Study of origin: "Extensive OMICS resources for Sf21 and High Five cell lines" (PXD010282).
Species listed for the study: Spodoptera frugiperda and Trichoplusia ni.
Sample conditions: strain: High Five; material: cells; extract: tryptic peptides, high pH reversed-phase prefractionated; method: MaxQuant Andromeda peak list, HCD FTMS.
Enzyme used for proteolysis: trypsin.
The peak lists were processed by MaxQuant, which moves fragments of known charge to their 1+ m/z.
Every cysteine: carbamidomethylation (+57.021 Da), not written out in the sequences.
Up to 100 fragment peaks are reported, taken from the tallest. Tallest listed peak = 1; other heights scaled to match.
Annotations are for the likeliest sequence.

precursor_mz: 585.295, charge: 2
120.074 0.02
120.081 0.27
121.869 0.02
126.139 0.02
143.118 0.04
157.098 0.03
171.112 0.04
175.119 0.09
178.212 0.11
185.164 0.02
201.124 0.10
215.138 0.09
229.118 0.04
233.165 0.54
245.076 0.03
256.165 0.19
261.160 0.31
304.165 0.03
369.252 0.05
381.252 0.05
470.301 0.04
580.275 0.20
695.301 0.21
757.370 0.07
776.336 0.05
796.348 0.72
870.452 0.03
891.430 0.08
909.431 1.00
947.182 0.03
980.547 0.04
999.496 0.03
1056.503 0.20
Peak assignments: 175.119 is y(1) | 304.165 is y(2) | 580.275 is y(4) | 695.301 is y(5) | 796.348 is y(6) | 909.431 is y(7) | 1056.503 is y(8) | 261.160 is b(2) | 891.430 is y(7)-H2O | 233.165 is a(2) | 215.138 is int(LT) | 120.081 is F immonium
Assignment: LFLTDFEER
Certainty: 99%
Monoisotopic mass: 1168.5764 Da; Explained intensity: 78%; Backbone bonds with an ion: 7 of 8; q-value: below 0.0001; Protein match: Regulatory protein zeste (LOC113502356, A0A7E5WH52); Protein positions: 97-105; Protein's organism: Trichoplusia ni; Measured neutral mass: 1168.575 Da